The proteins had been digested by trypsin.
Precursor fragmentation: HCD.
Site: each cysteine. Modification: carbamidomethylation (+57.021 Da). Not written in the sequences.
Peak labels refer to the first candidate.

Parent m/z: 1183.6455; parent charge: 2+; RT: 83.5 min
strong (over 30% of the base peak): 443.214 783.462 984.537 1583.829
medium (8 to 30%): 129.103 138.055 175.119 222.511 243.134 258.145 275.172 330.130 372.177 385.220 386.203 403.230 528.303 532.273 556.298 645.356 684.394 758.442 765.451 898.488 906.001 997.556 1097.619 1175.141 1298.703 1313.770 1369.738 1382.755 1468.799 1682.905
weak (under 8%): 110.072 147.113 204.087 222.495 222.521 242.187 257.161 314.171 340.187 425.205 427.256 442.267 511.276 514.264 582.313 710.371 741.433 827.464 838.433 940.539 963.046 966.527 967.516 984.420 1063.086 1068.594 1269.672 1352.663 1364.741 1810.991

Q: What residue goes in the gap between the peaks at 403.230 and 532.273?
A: Observed difference: 129.043. Matching residue: glutamate (E). Residue mass: 129.043.

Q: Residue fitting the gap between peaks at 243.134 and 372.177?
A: Observed 129.043, residue mass 129.043, matched to glutamate (E).

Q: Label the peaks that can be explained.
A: {"147.113": "y1", "275.172": "y2", "403.230": "y3", "532.273": "y4", "645.356": "y5", "758.442": "y6", "984.537": "y8", "1097.619": "y9", "1298.703": "y11", "1369.738": "y12", "1468.799": "y13", "1583.829": "y14", "1682.905": "y15", "1810.991": "y16", "906.001": "y16^2", "243.134": "b2", "372.177": "b3", "443.214": "b4", "556.298": "b5", "684.394": "b6", "783.462": "b7", "898.488": "b8", "997.556": "b9", "1068.594": "b10", "1269.672": "b12", "1382.755": "b13", "129.103": "y1-18", "257.161": "y2-18", "258.145": "y2-17", "385.220": "y3-18", "386.203": "y3-17", "514.264": "y4-18", "966.527": "y8-18", "967.516": "y8-17", "425.205": "b4-18", "765.451": "b7-18", "1364.741": "b13-18", "528.303": "a5", "1175.141": "precursor-17^2", "242.187": "internal LK", "314.171": "internal EAL", "330.130": "internal EEA", "340.187": "internal LPE", "442.267": "internal EALK", "582.313": "internal PELLE", "710.371": "internal PELLEQ"}

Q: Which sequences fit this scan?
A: IEEALKVDVANSLPELLEQQK, very high, 99%

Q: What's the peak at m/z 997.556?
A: m/z 997.556 is identified as b9, representing the first 9 residues (IEEALKVDV), charge 1+.

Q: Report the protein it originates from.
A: Nesprin-2 (SYNE2, Q8WXH0), residues 5612 to 5632.

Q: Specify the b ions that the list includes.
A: b2, b3, b4, b5, b6, b7, b8, b9, b10, b12 and b13.